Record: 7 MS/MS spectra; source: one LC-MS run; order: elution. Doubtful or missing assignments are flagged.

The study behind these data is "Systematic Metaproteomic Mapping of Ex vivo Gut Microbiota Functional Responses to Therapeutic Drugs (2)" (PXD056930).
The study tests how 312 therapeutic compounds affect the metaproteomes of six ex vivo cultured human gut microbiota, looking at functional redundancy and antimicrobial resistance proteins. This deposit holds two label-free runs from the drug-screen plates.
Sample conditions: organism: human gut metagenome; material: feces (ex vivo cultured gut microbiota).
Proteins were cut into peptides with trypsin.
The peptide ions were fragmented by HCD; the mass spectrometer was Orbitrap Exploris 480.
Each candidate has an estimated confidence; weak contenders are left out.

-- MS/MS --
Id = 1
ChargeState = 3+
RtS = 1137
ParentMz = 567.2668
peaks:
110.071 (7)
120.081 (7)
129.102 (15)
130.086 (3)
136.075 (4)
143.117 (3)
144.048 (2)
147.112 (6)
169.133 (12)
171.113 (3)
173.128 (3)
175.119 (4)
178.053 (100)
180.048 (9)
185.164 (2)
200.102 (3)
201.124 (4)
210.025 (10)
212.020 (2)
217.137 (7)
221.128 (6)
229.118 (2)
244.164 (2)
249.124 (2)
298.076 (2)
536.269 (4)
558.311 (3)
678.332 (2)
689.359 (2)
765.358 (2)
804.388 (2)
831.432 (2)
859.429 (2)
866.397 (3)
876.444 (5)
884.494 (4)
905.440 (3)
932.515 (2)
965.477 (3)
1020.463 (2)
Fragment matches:
ion	m/z
y1	147.112
y4	536.269
y8	876.444
y1-H2O	129.102
y1-NH3	130.086
y8-NH3	859.429
a2	217.137
imm H	110.071
imm Y	136.075
Peptide call: IMPNHAC(cam)PTAAPYEK
P(correct): 60%

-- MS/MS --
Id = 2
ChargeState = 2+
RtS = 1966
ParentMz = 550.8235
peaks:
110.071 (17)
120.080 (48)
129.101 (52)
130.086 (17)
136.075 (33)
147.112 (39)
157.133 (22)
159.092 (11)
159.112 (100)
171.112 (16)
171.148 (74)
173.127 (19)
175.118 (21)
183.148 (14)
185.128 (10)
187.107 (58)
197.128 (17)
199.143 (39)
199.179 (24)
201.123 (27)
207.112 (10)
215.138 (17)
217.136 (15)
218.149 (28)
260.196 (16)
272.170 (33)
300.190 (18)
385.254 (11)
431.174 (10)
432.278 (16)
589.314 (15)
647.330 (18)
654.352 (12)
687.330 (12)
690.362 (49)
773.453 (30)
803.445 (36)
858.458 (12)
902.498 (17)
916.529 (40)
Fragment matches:
ion	m/z
y1	147.112
y2	218.149
y4	432.278
y7	773.453
y8	902.498
b2	199.143
y1-H2O	129.101
y1-NH3	130.086
y2-NH3	201.123
a2	171.148
a3	300.190
Peptide call: VVEPMITLAK
P(correct): 99%
Backbone bonds with an ion: 5 of 9
Further peaks fit a co-eluting peptide: SVLLTAEELK, 2+, precursor 551.82. Ions: b2 187.107, y2 260.196, y5 589.314, y6 690.362, y7 803.445, y8 916.529

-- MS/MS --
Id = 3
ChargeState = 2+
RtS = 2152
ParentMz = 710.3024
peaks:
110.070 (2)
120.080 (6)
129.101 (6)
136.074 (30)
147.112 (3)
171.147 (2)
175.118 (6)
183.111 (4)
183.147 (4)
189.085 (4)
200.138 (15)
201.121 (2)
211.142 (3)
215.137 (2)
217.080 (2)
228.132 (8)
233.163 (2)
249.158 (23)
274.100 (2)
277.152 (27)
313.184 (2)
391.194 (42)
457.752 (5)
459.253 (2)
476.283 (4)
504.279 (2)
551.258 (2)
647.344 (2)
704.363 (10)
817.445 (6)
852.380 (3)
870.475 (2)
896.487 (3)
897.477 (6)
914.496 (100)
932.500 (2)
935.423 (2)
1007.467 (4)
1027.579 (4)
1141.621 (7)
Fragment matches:
ion	m/z
y1	147.112
y4	551.258
y7	852.380
b2	217.080
b3	274.100
y1-H2O	129.101
y8-CH4SO	935.423
a2	189.085
imm F	120.080
Peptide call: SEGFM(ox)SDVSWMK
P(correct): 90%
Backbone bonds with an ion: 5 of 11
Further peaks fit a co-eluting peptide: YLNIPLGSATVNR, 2+, precursor 709.39. Ions: y1 175.118, b2 277.152, b3 391.194, b4 504.279, y6 647.344, y7 704.363, y8 817.445, y9 914.496, y10 1027.579, y11 1141.621

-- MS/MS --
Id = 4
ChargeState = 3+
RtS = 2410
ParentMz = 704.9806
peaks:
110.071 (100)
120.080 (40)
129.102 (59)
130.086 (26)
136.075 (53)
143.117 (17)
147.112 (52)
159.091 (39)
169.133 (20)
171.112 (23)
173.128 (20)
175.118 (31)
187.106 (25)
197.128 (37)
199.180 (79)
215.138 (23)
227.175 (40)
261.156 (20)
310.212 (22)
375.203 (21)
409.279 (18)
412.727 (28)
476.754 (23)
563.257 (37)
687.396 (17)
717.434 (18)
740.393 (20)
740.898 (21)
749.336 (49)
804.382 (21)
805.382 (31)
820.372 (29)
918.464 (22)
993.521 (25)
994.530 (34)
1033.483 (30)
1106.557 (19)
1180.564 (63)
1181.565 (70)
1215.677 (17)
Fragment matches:
ion	m/z
y1	175.118
y4	563.257
y5	749.336
y6	820.372
a2	215.138
imm Y	136.075
imm W	159.091
Peptide call: ELSYNNIADSDAAWEC(cam)VR
P(correct): 60%

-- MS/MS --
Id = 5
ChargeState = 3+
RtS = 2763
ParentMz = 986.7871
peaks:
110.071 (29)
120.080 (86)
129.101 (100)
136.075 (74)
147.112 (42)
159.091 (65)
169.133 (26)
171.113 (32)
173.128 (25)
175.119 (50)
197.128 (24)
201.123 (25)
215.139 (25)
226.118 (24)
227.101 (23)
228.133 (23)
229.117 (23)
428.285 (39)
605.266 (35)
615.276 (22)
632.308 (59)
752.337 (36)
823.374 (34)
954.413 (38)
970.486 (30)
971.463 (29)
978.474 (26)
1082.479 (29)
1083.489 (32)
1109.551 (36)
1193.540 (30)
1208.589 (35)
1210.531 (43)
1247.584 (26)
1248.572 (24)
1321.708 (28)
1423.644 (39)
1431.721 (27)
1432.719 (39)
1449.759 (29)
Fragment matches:
ion	m/z
y1	175.119
y6	605.266
y7	752.337
y8	823.374
y9	954.413
y10	1082.479
y11	1210.531
y13	1423.644
b5	632.308
b5-NH3	615.276
internal-AV	171.113
imm F	120.080
imm Y	136.075
imm W	159.091
y10 isotope	1083.489
Peptide call: KM(ox)NEIPYEWGTAVNVQQMAFGNSGDR
P(correct): 90%
Backbone bonds with an ion: 9 of 25

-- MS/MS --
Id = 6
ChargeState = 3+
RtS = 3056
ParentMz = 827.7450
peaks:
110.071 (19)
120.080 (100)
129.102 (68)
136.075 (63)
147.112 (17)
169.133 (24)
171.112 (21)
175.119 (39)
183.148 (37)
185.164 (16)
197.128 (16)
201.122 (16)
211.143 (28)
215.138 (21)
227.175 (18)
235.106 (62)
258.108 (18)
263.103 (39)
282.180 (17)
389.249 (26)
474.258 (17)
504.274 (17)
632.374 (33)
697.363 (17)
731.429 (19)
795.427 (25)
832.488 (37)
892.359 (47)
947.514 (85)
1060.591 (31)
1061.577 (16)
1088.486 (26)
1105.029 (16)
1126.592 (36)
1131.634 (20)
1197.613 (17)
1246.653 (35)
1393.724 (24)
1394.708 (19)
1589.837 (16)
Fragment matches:
ion	m/z
y1	175.119
y3	389.249
y4	504.274
y5	632.374
y6	731.429
y7	832.488
y8	947.514
y8^2+	474.258
y9	1060.591
y10	1131.634
y11	1246.653
y12	1393.724
y12^2+	697.363
y14	1589.837
y14^2+	795.427
b2	263.103
b7	892.359
b9	1088.486
a2	235.106
internal-PV-CO	169.133
internal-PV	197.128
internal-TV	201.122
internal-TL	215.138
internal-QE	258.108
imm F	120.080
Peptide call: DFQEDKEPVFDAIDTVKDTLR
P(correct): 99%
Backbone bonds with an ion: 13 of 20

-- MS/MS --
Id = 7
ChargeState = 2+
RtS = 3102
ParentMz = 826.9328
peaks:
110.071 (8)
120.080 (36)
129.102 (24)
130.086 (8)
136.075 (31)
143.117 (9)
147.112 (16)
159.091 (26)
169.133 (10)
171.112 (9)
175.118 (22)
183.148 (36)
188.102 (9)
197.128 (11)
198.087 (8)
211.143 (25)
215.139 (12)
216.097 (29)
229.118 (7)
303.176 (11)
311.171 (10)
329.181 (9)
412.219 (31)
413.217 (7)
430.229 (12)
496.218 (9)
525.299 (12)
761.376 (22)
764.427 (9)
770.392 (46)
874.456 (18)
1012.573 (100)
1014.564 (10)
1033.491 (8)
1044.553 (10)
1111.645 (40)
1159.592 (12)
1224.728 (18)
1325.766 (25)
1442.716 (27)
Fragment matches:
ion	m/z
y1	147.112
y8	761.376
y9	874.456
y11	1044.553
y12	1159.592
y14	1442.716
y15^2+	770.392
b2	211.143
y1-H2O	129.102
y1-NH3	130.086
a2	183.148
internal-PPWD	496.218
imm W	159.091
Peptide call: LPPWDAVIGNLSGGEK
P(correct): 90%
Backbone bonds with an ion: 7 of 15
Further peaks fit a co-eluting peptide: NTLTIVPINLSALER, 2+, precursor 827.48. Ions: y1 175.118, b2 216.097, b3 329.181, b4 430.229, y9 1012.573, y10 1111.645, y11 1224.728, y12 1325.766